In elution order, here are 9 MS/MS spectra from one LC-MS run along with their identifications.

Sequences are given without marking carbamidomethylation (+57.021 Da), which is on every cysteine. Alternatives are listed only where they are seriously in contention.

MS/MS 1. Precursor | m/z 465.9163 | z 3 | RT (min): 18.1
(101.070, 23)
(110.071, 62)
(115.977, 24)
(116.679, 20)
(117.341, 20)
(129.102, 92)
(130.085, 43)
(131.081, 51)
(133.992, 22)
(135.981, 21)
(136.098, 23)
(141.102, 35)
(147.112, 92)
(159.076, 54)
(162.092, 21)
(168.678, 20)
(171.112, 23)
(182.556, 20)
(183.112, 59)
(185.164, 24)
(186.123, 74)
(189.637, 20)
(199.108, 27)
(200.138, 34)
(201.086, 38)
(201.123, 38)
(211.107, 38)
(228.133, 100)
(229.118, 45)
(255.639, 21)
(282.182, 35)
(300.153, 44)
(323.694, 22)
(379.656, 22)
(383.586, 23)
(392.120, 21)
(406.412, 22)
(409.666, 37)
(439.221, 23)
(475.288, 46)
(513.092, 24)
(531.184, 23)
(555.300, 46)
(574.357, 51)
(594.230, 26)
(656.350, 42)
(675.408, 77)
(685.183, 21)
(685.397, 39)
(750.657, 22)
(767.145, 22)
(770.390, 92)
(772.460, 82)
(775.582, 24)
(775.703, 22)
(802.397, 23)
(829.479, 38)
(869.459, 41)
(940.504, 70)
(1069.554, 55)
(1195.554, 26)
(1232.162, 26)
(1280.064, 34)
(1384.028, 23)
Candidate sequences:
  LNVEAVNTHRDK	0.99
Molecular formula: C58H98N20O20
Intensity explained: 36%
Protein's organism: Homo sapiens
Neutral mass: 1394.727 Da
Order not shown by the fragments: L1-N2, H9-D11
Assigned peaks:
(101.070, 23) = unassigned
(110.071, 62) = immonium H
(115.977, 24) = unassigned
(116.679, 20) = unassigned
(117.341, 20) = unassigned
(129.102, 92) = y_1-18
(130.085, 43) = y_1-17
(131.081, 51) = unassigned
(133.992, 22) = unassigned
(135.981, 21) = unassigned
(136.098, 23) = unassigned
(141.102, 35) = unassigned
(147.112, 92) = y_1
(159.076, 54) = unassigned
(162.092, 21) = unassigned
(168.678, 20) = unassigned
(171.112, 23) = unassigned
(182.556, 20) = unassigned
(183.112, 59) = unassigned
(185.164, 24) = unassigned
(186.123, 74) = unassigned
(189.637, 20) = unassigned
(199.108, 27) = unassigned
(200.138, 34) = a_2
(201.086, 38) = unassigned
(201.123, 38) = unassigned
(211.107, 38) = b_2-17
(228.133, 100) = b_2
(229.118, 45) = unassigned
(255.639, 21) = unassigned
(282.182, 35) = unassigned
(300.153, 44) = VEA internal
(323.694, 22) = unassigned
(379.656, 22) = unassigned
(383.586, 23) = unassigned
(392.120, 21) = unassigned
(406.412, 22) = unassigned
(409.666, 37) = unassigned
(439.221, 23) = b_4-17
(475.288, 46) = unassigned
(513.092, 24) = unassigned
(531.184, 23) = unassigned
(555.300, 46) = y_4
(574.357, 51) = unassigned
(594.230, 26) = unassigned
(656.350, 42) = y_5
(675.408, 77) = unassigned
(685.183, 21) = unassigned
(685.397, 39) = unassigned
(750.657, 22) = unassigned
(767.145, 22) = unassigned
(770.390, 92) = y_6
(772.460, 82) = unassigned
(775.582, 24) = unassigned
(775.703, 22) = unassigned
(802.397, 23) = unassigned
(829.479, 38) = unassigned
(869.459, 41) = y_7
(940.504, 70) = y_8
(1069.554, 55) = y_9
(1195.554, 26) = unassigned
(1232.162, 26) = unassigned
(1280.064, 34) = unassigned
(1384.028, 23) = unassigned

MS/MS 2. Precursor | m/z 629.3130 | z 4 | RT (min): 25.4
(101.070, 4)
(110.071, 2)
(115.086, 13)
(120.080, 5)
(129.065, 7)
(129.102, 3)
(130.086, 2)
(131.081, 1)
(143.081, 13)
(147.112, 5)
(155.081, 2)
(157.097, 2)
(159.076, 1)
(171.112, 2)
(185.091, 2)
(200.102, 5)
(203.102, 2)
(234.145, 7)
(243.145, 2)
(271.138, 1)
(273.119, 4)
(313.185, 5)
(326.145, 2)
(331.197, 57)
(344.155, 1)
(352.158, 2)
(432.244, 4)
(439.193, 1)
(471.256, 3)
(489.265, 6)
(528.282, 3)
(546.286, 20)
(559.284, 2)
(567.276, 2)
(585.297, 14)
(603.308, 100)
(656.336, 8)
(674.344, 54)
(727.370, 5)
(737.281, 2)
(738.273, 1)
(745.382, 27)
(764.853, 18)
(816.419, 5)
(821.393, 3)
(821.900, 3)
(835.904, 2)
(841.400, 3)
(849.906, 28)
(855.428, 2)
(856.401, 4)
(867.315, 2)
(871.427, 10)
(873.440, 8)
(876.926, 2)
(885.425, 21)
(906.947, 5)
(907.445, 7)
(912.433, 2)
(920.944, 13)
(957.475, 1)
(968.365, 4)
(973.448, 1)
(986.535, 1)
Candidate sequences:
  GTARFGHEGRTWGDLGAAAGGGTPSK	0.99
Molecular formula: C107H164N36O35
Intensity explained: 89%
Protein's organism: Homo sapiens
Neutral mass: 2513.223 Da
Order not shown by the fragments: G1-T2, A3-E8, G9-D14
Assigned peaks:
(101.070, 4) = GA-28 internal
(110.071, 2) = immonium H
(115.086, 13) = AA-28 internal
(120.080, 5) = immonium F
(129.065, 7) = GA internal
(129.102, 3) = y_1-18
(130.086, 2) = y_1-17
(131.081, 1) = a_2
(143.081, 13) = AA internal
(147.112, 5) = y_1
(155.081, 2) = unassigned
(157.097, 2) = y_3-18(2+)
(159.076, 1) = b_2
(171.112, 2) = LG internal
(185.091, 2) = PS internal
(200.102, 5) = GAA internal
(203.102, 2) = unassigned
(234.145, 7) = y_2
(243.145, 2) = unassigned
(271.138, 1) = GAAA internal
(273.119, 4) = GGGT internal
(313.185, 5) = y_3-18
(326.145, 2) = unassigned
(331.197, 57) = y_3
(344.155, 1) = unassigned
(352.158, 2) = unassigned
(432.244, 4) = y_4
(439.193, 1) = unassigned
(471.256, 3) = y_5-18
(489.265, 6) = y_5
(528.282, 3) = y_6-18
(546.286, 20) = y_6
(559.284, 2) = unassigned
(567.276, 2) = unassigned
(585.297, 14) = y_7-18
(603.308, 100) = y_7
(656.336, 8) = y_8-18
(674.344, 54) = y_8
(727.370, 5) = unassigned
(737.281, 2) = unassigned
(738.273, 1) = unassigned
(745.382, 27) = y_9
(764.853, 18) = b_14(2+)
(816.419, 5) = y_10
(821.393, 3) = b_15(2+)
(821.900, 3) = b_15(2+) 13C
(835.904, 2) = unassigned
(841.400, 3) = b_16-17(2+)
(849.906, 28) = b_16(2+)
(855.428, 2) = y_11-18
(856.401, 4) = b_8
(867.315, 2) = unassigned
(871.427, 10) = unassigned
(873.440, 8) = y_11
(876.926, 2) = unassigned
(885.425, 21) = b_17(2+)
(906.947, 5) = unassigned
(907.445, 7) = unassigned
(912.433, 2) = b_18-17(2+)
(920.944, 13) = b_18(2+)
(957.475, 1) = unassigned
(968.365, 4) = unassigned
(973.448, 1) = unassigned
(986.535, 1) = unassigned

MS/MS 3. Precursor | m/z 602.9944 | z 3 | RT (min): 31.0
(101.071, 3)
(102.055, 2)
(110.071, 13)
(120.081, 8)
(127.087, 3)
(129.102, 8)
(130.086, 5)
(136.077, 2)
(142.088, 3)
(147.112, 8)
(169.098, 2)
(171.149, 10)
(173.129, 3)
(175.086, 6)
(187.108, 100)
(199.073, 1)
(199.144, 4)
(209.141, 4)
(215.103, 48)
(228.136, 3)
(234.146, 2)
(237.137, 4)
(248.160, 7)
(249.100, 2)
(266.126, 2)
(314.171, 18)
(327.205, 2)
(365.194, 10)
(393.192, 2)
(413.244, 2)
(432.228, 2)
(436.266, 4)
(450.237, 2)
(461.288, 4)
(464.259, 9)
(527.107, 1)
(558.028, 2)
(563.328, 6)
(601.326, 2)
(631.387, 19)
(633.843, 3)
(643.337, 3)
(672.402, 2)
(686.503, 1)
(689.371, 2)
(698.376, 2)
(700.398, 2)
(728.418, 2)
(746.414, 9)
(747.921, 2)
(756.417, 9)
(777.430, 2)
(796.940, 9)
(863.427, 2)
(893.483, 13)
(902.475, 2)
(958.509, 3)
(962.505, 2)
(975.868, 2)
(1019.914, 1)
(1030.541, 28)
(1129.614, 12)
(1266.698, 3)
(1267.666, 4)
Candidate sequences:
  DVVVQHVHFDGLGRTK	0.99
Molecular formula: C80H127N25O23
Intensity explained: 80%
Protein's organism: Homo sapiens
Neutral mass: 1805.961 Da
Order not shown by the fragments: D1-V2, G11-L12, G13-R14
Assigned peaks:
(101.071, 3) = immonium Q
(102.055, 2) = unassigned
(110.071, 13) = immonium H
(120.081, 8) = immonium F
(127.087, 3) = unassigned
(129.102, 8) = y_1-18
(130.086, 5) = y_1-17
(136.077, 2) = unassigned
(142.088, 3) = unassigned
(147.112, 8) = y_1
(169.098, 2) = unassigned
(171.149, 10) = VV-28 internal
(173.129, 3) = unassigned
(175.086, 6) = unassigned
(187.108, 100) = a_2
(199.073, 1) = unassigned
(199.144, 4) = VV internal
(209.141, 4) = HV-28 internal
(215.103, 48) = b_2
(228.136, 3) = VQ internal
(234.146, 2) = unassigned
(237.137, 4) = HV internal
(248.160, 7) = y_2
(249.100, 2) = unassigned
(266.126, 2) = QH internal
(314.171, 18) = b_3
(327.205, 2) = VVQ internal
(365.194, 10) = y_7-17(2+)
(393.192, 2) = unassigned
(413.244, 2) = b_4
(432.228, 2) = unassigned
(436.266, 4) = unassigned
(450.237, 2) = unassigned
(461.288, 4) = y_4
(464.259, 9) = VVQH internal
(527.107, 1) = unassigned
(558.028, 2) = unassigned
(563.328, 6) = unassigned
(601.326, 2) = unassigned
(631.387, 19) = y_6
(633.843, 3) = y_11(2+)
(643.337, 3) = unassigned
(672.402, 2) = unassigned
(686.503, 1) = unassigned
(689.371, 2) = unassigned
(698.376, 2) = unassigned
(700.398, 2) = unassigned
(728.418, 2) = y_7-18
(746.414, 9) = y_7
(747.921, 2) = unassigned
(756.417, 9) = unassigned
(777.430, 2) = b_7
(796.940, 9) = y_14(2+)
(863.427, 2) = unassigned
(893.483, 13) = y_8
(902.475, 2) = unassigned
(958.509, 3) = unassigned
(962.505, 2) = unassigned
(975.868, 2) = unassigned
(1019.914, 1) = unassigned
(1030.541, 28) = y_9
(1129.614, 12) = y_10
(1266.698, 3) = unassigned
(1267.666, 4) = unassigned

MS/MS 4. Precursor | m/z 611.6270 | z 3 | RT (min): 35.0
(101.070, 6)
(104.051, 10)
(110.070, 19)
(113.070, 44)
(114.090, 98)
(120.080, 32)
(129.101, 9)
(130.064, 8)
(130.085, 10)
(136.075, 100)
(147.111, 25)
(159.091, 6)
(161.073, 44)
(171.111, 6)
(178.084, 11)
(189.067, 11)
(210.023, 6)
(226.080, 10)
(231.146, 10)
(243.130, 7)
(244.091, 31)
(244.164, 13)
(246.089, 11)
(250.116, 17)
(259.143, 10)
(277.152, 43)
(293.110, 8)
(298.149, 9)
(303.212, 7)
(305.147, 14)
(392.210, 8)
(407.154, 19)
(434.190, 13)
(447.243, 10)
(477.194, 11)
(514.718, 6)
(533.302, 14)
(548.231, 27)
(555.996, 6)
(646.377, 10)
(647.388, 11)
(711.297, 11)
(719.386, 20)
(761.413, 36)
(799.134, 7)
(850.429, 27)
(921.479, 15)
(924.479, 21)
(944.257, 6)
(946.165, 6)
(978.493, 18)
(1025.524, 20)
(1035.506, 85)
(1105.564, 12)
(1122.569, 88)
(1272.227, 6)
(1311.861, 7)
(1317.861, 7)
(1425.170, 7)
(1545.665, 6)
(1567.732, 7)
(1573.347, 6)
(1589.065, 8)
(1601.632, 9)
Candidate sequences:
  (ac)-VYENYPTYDLTERK	0.99
Molecular formula: C83H121N19O28
Intensity explained: 53%
Protein's organism: Homo sapiens
Neutral mass: 1831.859 Da
Order not shown by the fragments: V1-Y2, T11-E12
Assigned peaks:
(101.070, 6) = unassigned
(104.051, 10) = unassigned
(110.070, 19) = unassigned
(113.070, 44) = unassigned
(114.090, 98) = a_1
(120.080, 32) = unassigned
(129.101, 9) = y_1-18
(130.064, 8) = unassigned
(130.085, 10) = y_1-17
(136.075, 100) = immonium Y
(147.111, 25) = y_1
(159.091, 6) = unassigned
(161.073, 44) = unassigned
(171.111, 6) = unassigned
(178.084, 11) = unassigned
(189.067, 11) = unassigned
(210.023, 6) = unassigned
(226.080, 10) = EN-18 internal
(231.146, 10) = unassigned
(243.130, 7) = unassigned
(244.091, 31) = EN internal
(244.164, 13) = unassigned
(246.089, 11) = unassigned
(250.116, 17) = unassigned
(259.143, 10) = unassigned
(277.152, 43) = a_2
(293.110, 8) = YE internal
(298.149, 9) = unassigned
(303.212, 7) = y_2
(305.147, 14) = b_2
(392.210, 8) = unassigned
(407.154, 19) = YEN internal
(434.190, 13) = b_3
(447.243, 10) = unassigned
(477.194, 11) = PTYD internal
(514.718, 6) = unassigned
(533.302, 14) = y_4
(548.231, 27) = b_4
(555.996, 6) = unassigned
(646.377, 10) = y_5
(647.388, 11) = unassigned
(711.297, 11) = b_5
(719.386, 20) = unassigned
(761.413, 36) = y_6
(799.134, 7) = unassigned
(850.429, 27) = unassigned
(921.479, 15) = unassigned
(924.479, 21) = y_7
(944.257, 6) = unassigned
(946.165, 6) = unassigned
(978.493, 18) = unassigned
(1025.524, 20) = y_8
(1035.506, 85) = unassigned
(1105.564, 12) = y_9-17
(1122.569, 88) = y_9
(1272.227, 6) = unassigned
(1311.861, 7) = unassigned
(1317.861, 7) = unassigned
(1425.170, 7) = unassigned
(1545.665, 6) = unassigned
(1567.732, 7) = unassigned
(1573.347, 6) = unassigned
(1589.065, 8) = unassigned
(1601.632, 9) = unassigned

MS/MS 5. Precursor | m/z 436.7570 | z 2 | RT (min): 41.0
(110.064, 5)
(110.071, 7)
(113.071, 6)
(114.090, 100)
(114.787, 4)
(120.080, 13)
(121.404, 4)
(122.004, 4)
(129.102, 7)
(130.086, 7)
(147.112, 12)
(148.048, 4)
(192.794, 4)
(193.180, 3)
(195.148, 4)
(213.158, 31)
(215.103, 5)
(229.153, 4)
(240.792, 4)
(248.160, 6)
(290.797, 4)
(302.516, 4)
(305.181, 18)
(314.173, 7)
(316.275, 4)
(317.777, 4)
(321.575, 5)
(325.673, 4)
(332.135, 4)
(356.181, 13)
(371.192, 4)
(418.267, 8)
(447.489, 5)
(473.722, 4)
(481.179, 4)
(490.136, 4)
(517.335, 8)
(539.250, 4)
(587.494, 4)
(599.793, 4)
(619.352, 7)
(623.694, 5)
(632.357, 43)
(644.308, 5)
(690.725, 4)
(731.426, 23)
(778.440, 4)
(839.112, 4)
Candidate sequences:
  (ac)-VVDVIGTK	0.99
Molecular formula: C39H69N9O13
Intensity explained: 63%
Protein's organism: Homo sapiens
Neutral mass: 871.499 Da
Order not shown by the fragments: none
Assigned peaks:
(110.064, 5) = unassigned
(110.071, 7) = unassigned
(113.071, 6) = unassigned
(114.090, 100) = a_1
(114.787, 4) = unassigned
(120.080, 13) = unassigned
(121.404, 4) = unassigned
(122.004, 4) = unassigned
(129.102, 7) = y_1-18
(130.086, 7) = y_1-17
(147.112, 12) = y_1
(148.048, 4) = unassigned
(192.794, 4) = unassigned
(193.180, 3) = unassigned
(195.148, 4) = unassigned
(213.158, 31) = a_2
(215.103, 5) = VD internal
(229.153, 4) = unassigned
(240.792, 4) = unassigned
(248.160, 6) = y_2
(290.797, 4) = unassigned
(302.516, 4) = unassigned
(305.181, 18) = y_3
(314.173, 7) = unassigned
(316.275, 4) = unassigned
(317.777, 4) = unassigned
(321.575, 5) = unassigned
(325.673, 4) = unassigned
(332.135, 4) = unassigned
(356.181, 13) = b_3
(371.192, 4) = unassigned
(418.267, 8) = y_4
(447.489, 5) = unassigned
(473.722, 4) = unassigned
(481.179, 4) = unassigned
(490.136, 4) = unassigned
(517.335, 8) = y_5
(539.250, 4) = unassigned
(587.494, 4) = unassigned
(599.793, 4) = unassigned
(619.352, 7) = unassigned
(623.694, 5) = unassigned
(632.357, 43) = y_6
(644.308, 5) = unassigned
(690.725, 4) = unassigned
(731.426, 23) = y_7
(778.440, 4) = unassigned
(839.112, 4) = unassigned

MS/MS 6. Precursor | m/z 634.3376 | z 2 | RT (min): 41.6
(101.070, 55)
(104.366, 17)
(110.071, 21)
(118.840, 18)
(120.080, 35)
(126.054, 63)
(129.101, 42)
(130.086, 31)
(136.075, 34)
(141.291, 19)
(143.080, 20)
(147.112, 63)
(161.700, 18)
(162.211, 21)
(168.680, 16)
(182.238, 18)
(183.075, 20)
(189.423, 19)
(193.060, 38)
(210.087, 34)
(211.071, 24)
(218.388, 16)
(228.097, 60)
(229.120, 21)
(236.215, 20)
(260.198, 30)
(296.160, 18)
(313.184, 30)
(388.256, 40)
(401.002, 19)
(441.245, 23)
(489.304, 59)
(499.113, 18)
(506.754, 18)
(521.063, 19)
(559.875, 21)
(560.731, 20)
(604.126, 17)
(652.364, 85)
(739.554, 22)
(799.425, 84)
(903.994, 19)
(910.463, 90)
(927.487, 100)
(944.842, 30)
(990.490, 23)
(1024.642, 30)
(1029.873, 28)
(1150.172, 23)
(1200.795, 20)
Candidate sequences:
  (ac)-QGIQFYTQLK	0.99
Molecular formula: C59H90N14O17
Intensity explained: 56%
Protein's organism: Homo sapiens
Neutral mass: 1266.661 Da
Order not shown by the fragments: Q1-G2
Assigned peaks:
(101.070, 55) = immonium Q
(104.366, 17) = unassigned
(110.071, 21) = unassigned
(118.840, 18) = unassigned
(120.080, 35) = immonium F
(126.054, 63) = unassigned
(129.101, 42) = y_1-18
(130.086, 31) = y_1-17
(136.075, 34) = immonium Y
(141.291, 19) = unassigned
(143.080, 20) = a_1
(147.112, 63) = y_1
(161.700, 18) = unassigned
(162.211, 21) = unassigned
(168.680, 16) = unassigned
(182.238, 18) = unassigned
(183.075, 20) = unassigned
(189.423, 19) = unassigned
(193.060, 38) = unassigned
(210.087, 34) = b_2-18
(211.071, 24) = b_2-17
(218.388, 16) = unassigned
(228.097, 60) = b_2
(229.120, 21) = unassigned
(236.215, 20) = unassigned
(260.198, 30) = y_2
(296.160, 18) = unassigned
(313.184, 30) = a_3
(388.256, 40) = y_3
(401.002, 19) = unassigned
(441.245, 23) = unassigned
(489.304, 59) = y_4
(499.113, 18) = unassigned
(506.754, 18) = unassigned
(521.063, 19) = unassigned
(559.875, 21) = unassigned
(560.731, 20) = unassigned
(604.126, 17) = unassigned
(652.364, 85) = y_5
(739.554, 22) = unassigned
(799.425, 84) = y_6
(903.994, 19) = unassigned
(910.463, 90) = y_7-17
(927.487, 100) = y_7
(944.842, 30) = unassigned
(990.490, 23) = unassigned
(1024.642, 30) = unassigned
(1029.873, 28) = unassigned
(1150.172, 23) = unassigned
(1200.795, 20) = unassigned

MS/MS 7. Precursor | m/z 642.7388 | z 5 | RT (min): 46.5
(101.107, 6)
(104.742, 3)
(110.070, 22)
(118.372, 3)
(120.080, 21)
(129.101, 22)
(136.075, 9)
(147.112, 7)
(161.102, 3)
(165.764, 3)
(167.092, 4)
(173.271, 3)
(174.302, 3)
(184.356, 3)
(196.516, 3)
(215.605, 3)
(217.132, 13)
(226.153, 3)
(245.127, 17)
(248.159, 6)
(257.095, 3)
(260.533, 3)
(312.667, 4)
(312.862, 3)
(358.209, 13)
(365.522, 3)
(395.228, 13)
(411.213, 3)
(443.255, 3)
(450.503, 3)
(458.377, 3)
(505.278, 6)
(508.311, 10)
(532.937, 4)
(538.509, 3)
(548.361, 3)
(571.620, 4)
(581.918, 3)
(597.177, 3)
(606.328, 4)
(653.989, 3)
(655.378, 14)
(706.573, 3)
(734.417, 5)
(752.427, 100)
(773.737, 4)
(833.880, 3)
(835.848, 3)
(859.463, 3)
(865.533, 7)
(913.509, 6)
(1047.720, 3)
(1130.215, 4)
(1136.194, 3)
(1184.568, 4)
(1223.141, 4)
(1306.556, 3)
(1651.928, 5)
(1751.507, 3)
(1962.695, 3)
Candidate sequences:
  KPFYLYTGRGPSSEAM(ox)HVGHLIPFIFTK	0.90
Molecular formula: C152H225N37O38S
Intensity explained: 67%
Protein's organism: Homo sapiens
Neutral mass: 3208.658 Da
Order not shown by the fragments: K1-P2, F3-I22
Assigned peaks:
(101.107, 6) = a_1
(104.742, 3) = unassigned
(110.070, 22) = immonium H
(118.372, 3) = unassigned
(120.080, 21) = immonium F
(129.101, 22) = y_1-18
(136.075, 9) = immonium Y
(147.112, 7) = y_1
(161.102, 3) = unassigned
(165.764, 3) = unassigned
(167.092, 4) = unassigned
(173.271, 3) = unassigned
(174.302, 3) = unassigned
(184.356, 3) = unassigned
(196.516, 3) = unassigned
(215.605, 3) = unassigned
(217.132, 13) = PF-28 internal
(226.153, 3) = b_2
(245.127, 17) = PF internal
(248.159, 6) = y_2
(257.095, 3) = unassigned
(260.533, 3) = unassigned
(312.667, 4) = unassigned
(312.862, 3) = unassigned
(358.209, 13) = IPF internal
(365.522, 3) = unassigned
(395.228, 13) = y_3
(411.213, 3) = unassigned
(443.255, 3) = unassigned
(450.503, 3) = unassigned
(458.377, 3) = unassigned
(505.278, 6) = PFIF internal
(508.311, 10) = y_4
(532.937, 4) = unassigned
(538.509, 3) = unassigned
(548.361, 3) = unassigned
(571.620, 4) = unassigned
(581.918, 3) = unassigned
(597.177, 3) = unassigned
(606.328, 4) = PFIFT internal
(653.989, 3) = unassigned
(655.378, 14) = y_5
(706.573, 3) = unassigned
(734.417, 5) = y_6-18
(752.427, 100) = y_6
(773.737, 4) = unassigned
(833.880, 3) = unassigned
(835.848, 3) = unassigned
(859.463, 3) = unassigned
(865.533, 7) = unassigned
(913.509, 6) = unassigned
(1047.720, 3) = unassigned
(1130.215, 4) = unassigned
(1136.194, 3) = unassigned
(1184.568, 4) = unassigned
(1223.141, 4) = unassigned
(1306.556, 3) = unassigned
(1651.928, 5) = unassigned
(1751.507, 3) = unassigned
(1962.695, 3) = unassigned

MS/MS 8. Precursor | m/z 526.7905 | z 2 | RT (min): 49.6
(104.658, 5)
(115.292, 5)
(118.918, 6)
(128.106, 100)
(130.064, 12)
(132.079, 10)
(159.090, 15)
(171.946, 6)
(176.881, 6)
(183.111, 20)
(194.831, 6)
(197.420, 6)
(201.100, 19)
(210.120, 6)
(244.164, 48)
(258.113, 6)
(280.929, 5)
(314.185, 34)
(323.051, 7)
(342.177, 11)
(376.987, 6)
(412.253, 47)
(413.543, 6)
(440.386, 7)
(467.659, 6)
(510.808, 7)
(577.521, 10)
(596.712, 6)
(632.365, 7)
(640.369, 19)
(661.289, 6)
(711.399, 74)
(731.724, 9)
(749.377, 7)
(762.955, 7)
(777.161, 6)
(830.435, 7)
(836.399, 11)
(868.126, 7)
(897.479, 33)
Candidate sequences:
  (ac)-IWADIPAPK	0.99
Molecular formula: C51H77N11O13
Intensity explained: 61%
Protein's organism: Homo sapiens
Neutral mass: 1051.566 Da
Order not shown by the fragments: D4-I5, P6-A7, P8-K9
Assigned peaks:
(104.658, 5) = unassigned
(115.292, 5) = unassigned
(118.918, 6) = unassigned
(128.106, 100) = a_1
(130.064, 12) = unassigned
(132.079, 10) = unassigned
(159.090, 15) = immonium W
(171.946, 6) = unassigned
(176.881, 6) = unassigned
(183.111, 20) = unassigned
(194.831, 6) = unassigned
(197.420, 6) = unassigned
(201.100, 19) = unassigned
(210.120, 6) = unassigned
(244.164, 48) = y_2
(258.113, 6) = unassigned
(280.929, 5) = unassigned
(314.185, 34) = a_2
(323.051, 7) = unassigned
(342.177, 11) = b_2
(376.987, 6) = unassigned
(412.253, 47) = y_4
(413.543, 6) = unassigned
(440.386, 7) = unassigned
(467.659, 6) = unassigned
(510.808, 7) = unassigned
(577.521, 10) = unassigned
(596.712, 6) = unassigned
(632.365, 7) = unassigned
(640.369, 19) = y_6
(661.289, 6) = unassigned
(711.399, 74) = y_7
(731.724, 9) = unassigned
(749.377, 7) = unassigned
(762.955, 7) = unassigned
(777.161, 6) = unassigned
(830.435, 7) = unassigned
(836.399, 11) = unassigned
(868.126, 7) = unassigned
(897.479, 33) = y_8

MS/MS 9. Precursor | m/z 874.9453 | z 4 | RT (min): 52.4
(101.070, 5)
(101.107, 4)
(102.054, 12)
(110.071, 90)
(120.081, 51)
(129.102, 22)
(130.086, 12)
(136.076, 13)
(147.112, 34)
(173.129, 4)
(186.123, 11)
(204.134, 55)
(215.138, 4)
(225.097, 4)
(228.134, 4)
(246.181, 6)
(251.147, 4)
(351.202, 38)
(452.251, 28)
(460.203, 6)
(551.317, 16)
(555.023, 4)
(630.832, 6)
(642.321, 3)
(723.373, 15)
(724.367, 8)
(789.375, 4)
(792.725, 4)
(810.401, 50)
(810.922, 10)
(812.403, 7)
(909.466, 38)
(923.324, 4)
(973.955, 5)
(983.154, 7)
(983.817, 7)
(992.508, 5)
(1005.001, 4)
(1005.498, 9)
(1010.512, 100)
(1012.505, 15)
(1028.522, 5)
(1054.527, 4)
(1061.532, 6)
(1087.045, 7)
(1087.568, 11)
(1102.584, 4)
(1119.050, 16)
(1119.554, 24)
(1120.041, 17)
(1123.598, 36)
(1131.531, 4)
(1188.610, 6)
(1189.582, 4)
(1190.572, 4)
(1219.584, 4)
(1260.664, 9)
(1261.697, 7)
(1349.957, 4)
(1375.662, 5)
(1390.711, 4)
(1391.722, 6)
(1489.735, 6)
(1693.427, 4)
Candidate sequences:
  VQDYLRRFESIPDM(ox)LELDHLTVSGDVTFGK	0.90
Molecular formula: C155H242N40O50S
Intensity explained: 77%
Protein's organism: Homo sapiens
Neutral mass: 3495.752 Da
Order not shown by the fragments: V1-Q2, D3-E16, G24-D25
Assigned peaks:
(101.070, 5) = immonium Q
(101.107, 4) = immonium K
(102.054, 12) = immonium E
(110.071, 90) = immonium H
(120.081, 51) = immonium F
(129.102, 22) = y_1-18
(130.086, 12) = y_1-17
(136.076, 13) = immonium Y
(147.112, 34) = y_1
(173.129, 4) = unassigned
(186.123, 11) = y_2-18
(204.134, 55) = y_2
(215.138, 4) = LT internal
(225.097, 4) = unassigned
(228.134, 4) = b_2
(246.181, 6) = unassigned
(251.147, 4) = unassigned
(351.202, 38) = y_3
(452.251, 28) = y_4
(460.203, 6) = unassigned
(551.317, 16) = y_5
(555.023, 4) = unassigned
(630.832, 6) = y_12(2+)
(642.321, 3) = unassigned
(723.373, 15) = y_7
(724.367, 8) = unassigned
(789.375, 4) = unassigned
(792.725, 4) = unassigned
(810.401, 50) = y_8
(810.922, 10) = unassigned
(812.403, 7) = unassigned
(909.466, 38) = y_9
(923.324, 4) = unassigned
(973.955, 5) = unassigned
(983.154, 7) = unassigned
(983.817, 7) = unassigned
(992.508, 5) = y_10-18
(1005.001, 4) = b_16(2+)
(1005.498, 9) = unassigned
(1010.512, 100) = y_10
(1012.505, 15) = unassigned
(1028.522, 5) = unassigned
(1054.527, 4) = unassigned
(1061.532, 6) = b_17(2+)
(1087.045, 7) = unassigned
(1087.568, 11) = unassigned
(1102.584, 4) = unassigned
(1119.050, 16) = b_18(2+)
(1119.554, 24) = b_18(2+) 13C
(1120.041, 17) = unassigned
(1123.598, 36) = y_11
(1131.531, 4) = unassigned
(1188.610, 6) = unassigned
(1189.582, 4) = unassigned
(1190.572, 4) = unassigned
(1219.584, 4) = unassigned
(1260.664, 9) = y_12
(1261.697, 7) = unassigned
(1349.957, 4) = unassigned
(1375.662, 5) = unassigned
(1390.711, 4) = b_11-17
(1391.722, 6) = unassigned
(1489.735, 6) = unassigned
(1693.427, 4) = unassigned

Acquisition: The sample was obtained from Homo sapiens. Proteins were digested with trypsin. Fragmentation mode: HCD.